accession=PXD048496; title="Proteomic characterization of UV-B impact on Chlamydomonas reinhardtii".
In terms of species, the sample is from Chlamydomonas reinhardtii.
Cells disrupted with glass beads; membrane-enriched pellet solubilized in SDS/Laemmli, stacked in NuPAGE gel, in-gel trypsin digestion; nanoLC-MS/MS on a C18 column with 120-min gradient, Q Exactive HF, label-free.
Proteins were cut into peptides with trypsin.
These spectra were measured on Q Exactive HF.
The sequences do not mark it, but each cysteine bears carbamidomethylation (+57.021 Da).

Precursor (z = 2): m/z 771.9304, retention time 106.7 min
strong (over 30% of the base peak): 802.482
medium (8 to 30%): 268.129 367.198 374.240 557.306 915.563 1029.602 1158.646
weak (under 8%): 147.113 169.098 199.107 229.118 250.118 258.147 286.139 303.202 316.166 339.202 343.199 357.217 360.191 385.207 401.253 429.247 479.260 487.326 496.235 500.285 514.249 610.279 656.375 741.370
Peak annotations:
* 147.113 = y_1 +K
* 303.202 = y_3 +GV
* 374.240 = y_4 +A
* 487.326 = y_5 +I
* 802.482 = y_8 +PAF
* 915.563 = y_9 +I
* 1029.602 = y_10 +N
* 1158.646 = y_11 +E
* 199.107 = b_2 +[+27.9949]-IG
* 286.139 = b_3 +S
* 385.207 = b_4 +V
* 514.249 = b_5 +E
* 741.370 = b_7 +NI
* 357.217 = y_4-NH3
* 268.129 = b_3-H2O
* 367.198 = b_4-H2O
* 496.235 = b_5-H2O
* 610.279 = b_6-H2O
* 258.147 = a_3
* 169.098 = internal-PA
* 229.118 = internal-VE
* 316.166 = internal-PAF
* 429.247 = internal-IPAF
* 500.285 = internal-PAFIA
* 557.306 = internal-PAFIAG
Best match: [+27.9949]-IGSVENIPAFIAGVK, probability 85%
Mods: formylation on the N-terminus
Intensity explained: 94%
Backbone bonds with an ion: 10 of 14
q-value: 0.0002
Protein match: Citrate synthase (CHLRE_03g149100v5, A0A2K3DVJ7)
Organism: Chlamydomonas reinhardtii
Measured neutral mass: 1541.846 Da
Order not fixed by the main ion series: I1-G2, P8-F10, G13-V14